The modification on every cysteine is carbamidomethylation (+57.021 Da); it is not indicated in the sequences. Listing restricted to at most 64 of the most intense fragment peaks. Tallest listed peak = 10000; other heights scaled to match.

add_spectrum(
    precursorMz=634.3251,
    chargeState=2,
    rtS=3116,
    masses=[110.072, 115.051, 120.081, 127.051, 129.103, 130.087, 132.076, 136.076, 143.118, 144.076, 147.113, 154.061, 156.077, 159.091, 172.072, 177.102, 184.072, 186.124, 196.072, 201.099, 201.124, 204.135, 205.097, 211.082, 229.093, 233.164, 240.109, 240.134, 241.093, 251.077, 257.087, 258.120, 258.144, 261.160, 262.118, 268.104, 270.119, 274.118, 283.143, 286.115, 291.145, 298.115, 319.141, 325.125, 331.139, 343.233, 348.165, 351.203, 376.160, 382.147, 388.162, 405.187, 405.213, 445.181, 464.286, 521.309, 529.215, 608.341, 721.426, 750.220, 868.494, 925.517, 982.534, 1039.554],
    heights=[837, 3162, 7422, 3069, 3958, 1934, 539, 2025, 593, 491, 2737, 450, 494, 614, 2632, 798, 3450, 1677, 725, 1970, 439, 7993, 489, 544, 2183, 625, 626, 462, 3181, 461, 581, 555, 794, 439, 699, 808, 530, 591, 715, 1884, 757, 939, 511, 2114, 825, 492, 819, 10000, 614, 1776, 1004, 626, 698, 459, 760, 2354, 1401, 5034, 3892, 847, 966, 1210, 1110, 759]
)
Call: GGGGGGGFLSGIFGK
P(correct): 99%
Modifications: none | Monoisotopic mass: 1266.6357 Da | Precursor error: -0.0 ppm | Bonds covered: 13 of 14 | Order not shown by the fragments: none
Fragment matches:
115.051  b2
120.081  imm(F)
129.103  y1-18
130.087  y1-17
144.076  a3
147.113  y1
154.061  b3-18
172.072  b3
177.102  int(GF-28)
186.124  y2-18
201.099  a4
201.124  int(LS)
204.135  y2
205.097  int(GF)
211.082  b4-18
229.093  b4
233.164  int(FL-28)
240.134  int(LSG-18)
258.120  a5
258.144  int(LSG)
261.160  int(FL)
262.118  int(GGF)
268.104  b5-18
286.115  b5
319.141  int(GGGF)
325.125  b6-18
351.203  y3
382.147  b7-18
405.213  int(GFLS)
464.286  y4
521.309  y5
529.215  b8-18
608.341  y6
721.426  y7
868.494  y8
925.517  y9
982.534  y10
1039.554  y11

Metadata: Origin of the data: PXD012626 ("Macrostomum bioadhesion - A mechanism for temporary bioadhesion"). The sample was sourced from Macrostomum lignano. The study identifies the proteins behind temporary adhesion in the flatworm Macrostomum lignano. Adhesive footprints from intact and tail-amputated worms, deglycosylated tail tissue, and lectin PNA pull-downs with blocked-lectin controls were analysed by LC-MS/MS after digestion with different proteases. Conditions of this sample: strain: DV1. Proteolytic enzyme: trypsin. Recorded with HCD fragmentation (instrument: Q Exactive).